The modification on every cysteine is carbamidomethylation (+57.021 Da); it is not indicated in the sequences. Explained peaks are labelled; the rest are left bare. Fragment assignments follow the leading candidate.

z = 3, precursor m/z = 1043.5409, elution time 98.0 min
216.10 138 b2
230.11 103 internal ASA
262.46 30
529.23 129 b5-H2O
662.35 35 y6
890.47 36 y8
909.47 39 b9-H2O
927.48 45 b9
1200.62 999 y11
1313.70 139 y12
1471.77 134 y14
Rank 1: NTETTPIAVTAETASAVSAIPNVEVTTVADR (toss-up, 60%)

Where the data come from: The sample derives from Microbacterium sp. Sample details: strain: HG3. Proteolysis was carried out with trypsin. Spectra from Q Exactive HF.